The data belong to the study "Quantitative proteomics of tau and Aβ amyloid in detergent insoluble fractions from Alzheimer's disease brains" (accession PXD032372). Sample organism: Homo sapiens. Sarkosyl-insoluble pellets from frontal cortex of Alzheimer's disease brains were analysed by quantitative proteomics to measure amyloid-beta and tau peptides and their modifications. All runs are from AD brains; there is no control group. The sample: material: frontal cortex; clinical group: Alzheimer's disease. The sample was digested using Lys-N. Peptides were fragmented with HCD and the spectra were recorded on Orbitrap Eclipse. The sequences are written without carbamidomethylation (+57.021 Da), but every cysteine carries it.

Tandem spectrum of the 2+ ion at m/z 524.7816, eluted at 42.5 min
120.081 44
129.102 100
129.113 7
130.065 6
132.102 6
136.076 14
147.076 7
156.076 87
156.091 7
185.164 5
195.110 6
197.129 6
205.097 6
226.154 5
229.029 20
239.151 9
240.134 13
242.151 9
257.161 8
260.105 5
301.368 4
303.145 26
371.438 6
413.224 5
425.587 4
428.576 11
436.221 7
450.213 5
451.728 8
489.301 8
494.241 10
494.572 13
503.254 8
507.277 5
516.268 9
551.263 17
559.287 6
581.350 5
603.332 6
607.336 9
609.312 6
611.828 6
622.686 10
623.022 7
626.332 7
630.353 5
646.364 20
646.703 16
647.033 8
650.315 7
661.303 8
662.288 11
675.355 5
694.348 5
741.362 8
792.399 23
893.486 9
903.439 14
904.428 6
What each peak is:
ion	m/z
y1	156.076
y2	303.145
y3	450.213
y4	551.263
y6	792.399
b2	257.161
b7	893.486
y5-18	661.303
y5-17	662.288
y7-17	903.439
y7-18^2+	451.728
b2-18	239.151
b2-17	240.134
precursor-17^2+	516.268
internal-QL	242.151
imm F	120.081
Putative peptide: KQLQTFFH (0.99)
Modifications: none
Calculated mass: 1047.5502 Da
Precursor mass error: -1.4 ppm
Cleavages seen: 5 of 7